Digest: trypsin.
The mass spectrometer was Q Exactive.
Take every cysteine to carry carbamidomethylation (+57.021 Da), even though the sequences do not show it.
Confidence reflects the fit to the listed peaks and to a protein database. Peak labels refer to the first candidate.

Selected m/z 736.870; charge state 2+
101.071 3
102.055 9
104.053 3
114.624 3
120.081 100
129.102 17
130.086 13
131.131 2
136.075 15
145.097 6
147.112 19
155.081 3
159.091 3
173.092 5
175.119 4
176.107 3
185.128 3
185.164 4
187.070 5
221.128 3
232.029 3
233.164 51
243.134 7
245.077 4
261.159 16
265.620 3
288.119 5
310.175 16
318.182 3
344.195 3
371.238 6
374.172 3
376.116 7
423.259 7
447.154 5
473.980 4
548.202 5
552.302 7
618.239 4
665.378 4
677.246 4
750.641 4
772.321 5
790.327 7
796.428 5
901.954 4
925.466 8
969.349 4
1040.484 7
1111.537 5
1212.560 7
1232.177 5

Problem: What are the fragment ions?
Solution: y1 147.11; y2 310.18; y3 423.26; y4 552.30; y5 665.38; y6 796.43; y7 925.47; y8 1040.48; y9 1111.54; b2 261.16; y1-H2O 129.10; y1-NH3 130.09; b3-H2O 344.20; a2 233.16; internal TA-CO 145.10; internal TA-H2O 155.08; internal TA 173.09; internal AD 187.07; internal IE 243.13; internal DE 245.08; internal TAD 288.12; internal EMI 374.17; internal DEM 376.12; internal ADEM 447.15; immonium E 102.06; immonium M 104.05; immonium F 120.08; immonium Y 136.08

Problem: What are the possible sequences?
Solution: LFTADEMIEIYK
ID confidence: 99%

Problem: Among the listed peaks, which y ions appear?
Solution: y1, y2, y3, y4, y5, y6, y7, y8 and y9.

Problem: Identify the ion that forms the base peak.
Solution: m/z 120.081 is assigned as immonium F, that is, the immonium ion of phenylalanine.

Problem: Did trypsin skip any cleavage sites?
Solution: None present.

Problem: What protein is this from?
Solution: Enolase (eno, A0AA87NK67, Treponema medium), residues 266 to 277.